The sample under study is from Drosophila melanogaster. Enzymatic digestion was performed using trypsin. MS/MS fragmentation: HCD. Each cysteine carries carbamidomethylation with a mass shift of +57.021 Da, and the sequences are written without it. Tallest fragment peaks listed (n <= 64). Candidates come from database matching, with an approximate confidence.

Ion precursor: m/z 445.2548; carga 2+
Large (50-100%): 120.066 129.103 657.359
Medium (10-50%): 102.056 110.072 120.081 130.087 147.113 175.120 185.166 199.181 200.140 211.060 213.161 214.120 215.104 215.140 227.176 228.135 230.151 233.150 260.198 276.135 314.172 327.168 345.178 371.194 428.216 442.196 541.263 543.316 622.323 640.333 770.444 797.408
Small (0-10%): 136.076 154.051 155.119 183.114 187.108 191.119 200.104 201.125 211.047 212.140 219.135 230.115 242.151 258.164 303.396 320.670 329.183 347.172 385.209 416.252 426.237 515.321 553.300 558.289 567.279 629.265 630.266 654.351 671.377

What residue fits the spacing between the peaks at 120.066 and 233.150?
A gap of 113.084 fits leucine or isoleucine (L/I), residue mass 113.084.

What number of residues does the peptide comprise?
The peptide is 8 residues long.

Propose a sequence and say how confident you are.
- TKDVVNIT: 98%

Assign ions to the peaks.
120.066 is y1 | 657.359 is b6 | 233.150 is y2 | 640.333 is b6-NH3 | 543.316 is b5 | 102.056 is y1-H2O | 230.151 is b2 | 345.178 is b3 | 770.444 is b7 | 327.168 is b3-H2O | 428.216 is int DVVN | 215.140 is y2-H2O | 314.172 is int DVV | 329.183 is b6 2+ | 426.237 is b4-H2O | 515.321 is a5 | 212.140 is b2-H2O | 320.670 is b6-NH3 2+

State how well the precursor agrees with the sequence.
Theoretical m/z 445.2531; mass error +3.8 ppm.

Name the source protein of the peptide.
Adrenodoxin-like protein 2, mitochondrial (Fdx2, Q8SZA8), residues 37 to 44.